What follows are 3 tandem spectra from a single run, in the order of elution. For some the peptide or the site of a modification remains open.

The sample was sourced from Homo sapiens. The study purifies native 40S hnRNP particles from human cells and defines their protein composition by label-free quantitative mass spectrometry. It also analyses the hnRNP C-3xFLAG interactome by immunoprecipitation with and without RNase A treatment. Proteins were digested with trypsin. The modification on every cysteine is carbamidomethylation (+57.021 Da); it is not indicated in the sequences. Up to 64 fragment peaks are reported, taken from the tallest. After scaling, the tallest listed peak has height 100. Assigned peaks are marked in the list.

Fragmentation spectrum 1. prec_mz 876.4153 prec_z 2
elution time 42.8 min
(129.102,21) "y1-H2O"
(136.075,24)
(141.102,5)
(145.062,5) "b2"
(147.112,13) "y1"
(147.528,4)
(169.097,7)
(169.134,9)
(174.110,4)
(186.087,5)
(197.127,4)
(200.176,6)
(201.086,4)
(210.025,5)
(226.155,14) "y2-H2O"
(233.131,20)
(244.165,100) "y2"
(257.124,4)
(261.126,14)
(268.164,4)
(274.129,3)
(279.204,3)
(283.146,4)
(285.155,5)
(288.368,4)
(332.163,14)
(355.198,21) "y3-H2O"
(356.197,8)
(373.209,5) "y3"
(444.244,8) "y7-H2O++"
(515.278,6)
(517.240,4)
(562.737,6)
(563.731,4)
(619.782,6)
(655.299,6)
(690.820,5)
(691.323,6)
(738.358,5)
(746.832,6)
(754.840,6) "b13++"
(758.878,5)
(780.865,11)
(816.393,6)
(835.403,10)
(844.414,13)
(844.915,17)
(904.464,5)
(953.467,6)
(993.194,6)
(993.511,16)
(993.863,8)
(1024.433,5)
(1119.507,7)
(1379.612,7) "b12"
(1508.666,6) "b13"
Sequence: GSTSHDDFKFK[Acetyl]SEPK (prob. 40%) / GSTSHDDFK[Acetyl]FKSEPK (prob. 25%) / [Acetyl]-GSTSHDDFKFKSEPK (prob. 10%) / something else (prob. 25%)

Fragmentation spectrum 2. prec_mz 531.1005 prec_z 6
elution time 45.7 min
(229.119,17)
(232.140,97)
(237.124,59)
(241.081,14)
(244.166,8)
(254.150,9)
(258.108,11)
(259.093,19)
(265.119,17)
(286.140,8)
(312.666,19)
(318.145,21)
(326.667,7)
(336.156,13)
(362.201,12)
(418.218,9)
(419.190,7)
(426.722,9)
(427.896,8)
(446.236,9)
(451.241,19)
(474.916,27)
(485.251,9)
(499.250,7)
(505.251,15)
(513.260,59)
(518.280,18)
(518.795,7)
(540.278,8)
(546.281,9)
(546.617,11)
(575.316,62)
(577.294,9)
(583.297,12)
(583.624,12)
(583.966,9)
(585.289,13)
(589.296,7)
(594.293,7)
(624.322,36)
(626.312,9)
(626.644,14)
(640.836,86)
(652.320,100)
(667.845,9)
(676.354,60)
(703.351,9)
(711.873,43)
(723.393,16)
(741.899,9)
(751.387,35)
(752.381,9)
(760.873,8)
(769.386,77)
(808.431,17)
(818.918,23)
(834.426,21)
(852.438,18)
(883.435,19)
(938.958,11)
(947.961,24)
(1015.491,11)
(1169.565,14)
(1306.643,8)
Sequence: unknown
Seems to contain ions of: SRGFGFVTYATVEEVDAAMNARPHKVDGR (6+, m/z 530.93): 232.140 [y2] | 446.236 [y4] | 505.251 [b5] | 652.320 [b6] | 751.387 [b7] | 852.438 [b8]

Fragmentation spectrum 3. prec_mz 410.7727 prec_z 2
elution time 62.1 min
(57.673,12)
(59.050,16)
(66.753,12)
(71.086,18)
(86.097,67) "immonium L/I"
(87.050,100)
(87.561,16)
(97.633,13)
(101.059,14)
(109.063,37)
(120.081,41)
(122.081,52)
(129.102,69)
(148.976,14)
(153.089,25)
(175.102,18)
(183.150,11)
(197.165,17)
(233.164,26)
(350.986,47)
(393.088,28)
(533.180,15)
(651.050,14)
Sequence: KPLPPLR (prob. 45%) / something else (prob. 55%)